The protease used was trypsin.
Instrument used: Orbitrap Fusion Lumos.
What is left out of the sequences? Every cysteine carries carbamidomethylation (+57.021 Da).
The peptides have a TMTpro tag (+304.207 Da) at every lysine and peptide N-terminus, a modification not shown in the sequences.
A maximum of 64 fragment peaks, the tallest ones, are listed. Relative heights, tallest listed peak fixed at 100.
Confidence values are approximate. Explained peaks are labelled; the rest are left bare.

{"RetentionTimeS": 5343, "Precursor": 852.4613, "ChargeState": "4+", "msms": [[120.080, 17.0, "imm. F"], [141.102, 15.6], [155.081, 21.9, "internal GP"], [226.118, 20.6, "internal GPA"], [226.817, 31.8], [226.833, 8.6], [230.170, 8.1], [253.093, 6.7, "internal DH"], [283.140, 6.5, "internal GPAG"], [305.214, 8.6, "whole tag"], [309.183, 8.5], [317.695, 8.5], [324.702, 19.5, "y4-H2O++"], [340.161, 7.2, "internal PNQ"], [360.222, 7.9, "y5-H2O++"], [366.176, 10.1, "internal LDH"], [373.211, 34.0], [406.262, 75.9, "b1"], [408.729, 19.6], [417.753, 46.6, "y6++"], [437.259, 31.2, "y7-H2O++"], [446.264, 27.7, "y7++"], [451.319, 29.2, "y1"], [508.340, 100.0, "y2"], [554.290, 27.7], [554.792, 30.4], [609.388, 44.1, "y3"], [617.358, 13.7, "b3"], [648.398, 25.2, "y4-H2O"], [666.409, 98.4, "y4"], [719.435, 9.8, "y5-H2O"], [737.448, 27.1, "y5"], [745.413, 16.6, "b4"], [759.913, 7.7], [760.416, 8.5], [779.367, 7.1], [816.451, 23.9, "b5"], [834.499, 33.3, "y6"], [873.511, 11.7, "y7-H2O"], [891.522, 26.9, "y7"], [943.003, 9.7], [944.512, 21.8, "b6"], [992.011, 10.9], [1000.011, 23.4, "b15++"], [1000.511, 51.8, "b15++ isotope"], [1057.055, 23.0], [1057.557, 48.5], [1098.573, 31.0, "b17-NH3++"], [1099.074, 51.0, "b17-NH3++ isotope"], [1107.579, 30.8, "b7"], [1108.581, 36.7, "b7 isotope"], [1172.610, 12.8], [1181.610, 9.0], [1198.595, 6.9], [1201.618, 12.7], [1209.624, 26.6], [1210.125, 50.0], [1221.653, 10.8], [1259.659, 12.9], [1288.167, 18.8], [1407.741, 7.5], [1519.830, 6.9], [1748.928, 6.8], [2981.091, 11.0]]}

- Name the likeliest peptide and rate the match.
  1) TPNQAQYIANILDHDITFGVGPAGTGK	firm, 99%

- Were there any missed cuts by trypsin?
  It has none.

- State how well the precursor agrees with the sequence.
  Expected m/z 852.4617; deviation -0.5 ppm.

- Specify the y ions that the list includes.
  y1, y2, y3, y4, y5, y6 and y7.